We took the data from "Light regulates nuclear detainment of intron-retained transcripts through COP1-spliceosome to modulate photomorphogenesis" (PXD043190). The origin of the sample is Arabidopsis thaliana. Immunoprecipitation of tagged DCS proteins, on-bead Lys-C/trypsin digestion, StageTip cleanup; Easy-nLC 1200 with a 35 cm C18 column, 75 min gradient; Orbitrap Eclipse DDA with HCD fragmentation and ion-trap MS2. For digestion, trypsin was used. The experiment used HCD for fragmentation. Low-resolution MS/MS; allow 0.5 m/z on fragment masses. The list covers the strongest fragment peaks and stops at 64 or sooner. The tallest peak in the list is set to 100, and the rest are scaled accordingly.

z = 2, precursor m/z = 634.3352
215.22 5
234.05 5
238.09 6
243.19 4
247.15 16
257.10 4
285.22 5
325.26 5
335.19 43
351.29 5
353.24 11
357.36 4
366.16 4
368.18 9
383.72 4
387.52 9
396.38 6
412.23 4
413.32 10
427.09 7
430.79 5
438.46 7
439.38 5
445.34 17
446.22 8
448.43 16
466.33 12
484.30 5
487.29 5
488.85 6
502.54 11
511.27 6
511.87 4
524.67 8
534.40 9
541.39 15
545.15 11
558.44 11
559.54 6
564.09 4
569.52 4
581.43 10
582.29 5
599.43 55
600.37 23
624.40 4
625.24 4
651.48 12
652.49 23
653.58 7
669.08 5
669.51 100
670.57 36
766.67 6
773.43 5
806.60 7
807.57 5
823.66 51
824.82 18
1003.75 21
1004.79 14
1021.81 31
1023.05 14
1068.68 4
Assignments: 247.15 y(2); 285.22 b(3); 335.19 b(7)^2; 396.38 b(4)-NH3; 413.32 b(4); 445.34 y(4); 484.30 y(5)-H2O; 502.54 y(5) or b(11)-H2O^2; 541.39 b(6); 581.43 y(6)-H2O; 582.29 y(6)-H2O M+1; 599.43 y(6); 600.37 y(6) M+1; 651.48 b(7)-H2O; 652.49 b(7)-NH3; 653.58 b(7)-NH3 M+1; 669.51 b(7); 670.57 b(7) M+1; 766.67 b(8); 806.60 b(9)-NH3; 823.66 b(9); 824.82 b(9) M+1; 1021.81 b(11)
Possible sequences:
1. KGVQGAQPGPTLD [very high, 99%]
Modified residues: none | Elemental formula: C54H90N16O19 | Explained intensity: 64% | Backbone bonds with an ion: 7 of 12 | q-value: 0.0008 | Measured neutral mass: 1266.656 Da | Cleavage: one end was not made by the enzyme | Order not shown by the fragments: K1-V3, G5-A6, P10-T11, L12-D13